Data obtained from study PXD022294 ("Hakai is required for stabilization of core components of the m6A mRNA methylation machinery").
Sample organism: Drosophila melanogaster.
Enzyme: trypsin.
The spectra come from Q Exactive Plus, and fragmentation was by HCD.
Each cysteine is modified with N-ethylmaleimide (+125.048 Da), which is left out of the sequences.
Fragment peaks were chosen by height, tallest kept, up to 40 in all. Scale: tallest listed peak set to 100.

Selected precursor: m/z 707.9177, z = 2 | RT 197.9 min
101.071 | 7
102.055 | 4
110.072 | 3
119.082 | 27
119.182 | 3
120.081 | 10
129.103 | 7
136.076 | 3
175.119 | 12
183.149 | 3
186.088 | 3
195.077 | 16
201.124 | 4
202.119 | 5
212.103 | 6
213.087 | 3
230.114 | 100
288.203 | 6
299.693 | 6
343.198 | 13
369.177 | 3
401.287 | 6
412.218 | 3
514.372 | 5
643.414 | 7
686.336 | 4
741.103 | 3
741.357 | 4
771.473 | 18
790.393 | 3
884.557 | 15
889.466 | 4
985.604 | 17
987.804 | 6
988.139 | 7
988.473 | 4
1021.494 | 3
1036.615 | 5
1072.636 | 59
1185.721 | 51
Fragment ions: 175.12 y(1) +R; 288.20 y(2) +L; 401.29 y(3) +L; 514.37 y(4) +L; 643.41 y(5) +E; 771.47 y(6) +Q; 884.56 y(7) +L; 985.60 y(8) +T; 1072.64 y(9) +S; 1185.72 y(10) +I; 230.11 b(2) +TQ; 343.20 b(3) +I; 212.10 b(2)-H2O; 213.09 b(2)-NH3; 412.22 b(4)-H2O; 202.12 a(2); 201.12 internal-IS; 101.07 immonium Q; 102.06 immonium E
First choice: TQISTLQELLLR
Confidence in the match: 99%
Mods: none | Chemical formula: C62H111N17O20 | Calculated mass: 1413.8191 Da | Error: +1.2 ppm | Matched intensity: 73% | Backbone bonds with an ion: 10 of 11 | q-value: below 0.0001 | Stretches of unproven order: T1-Q2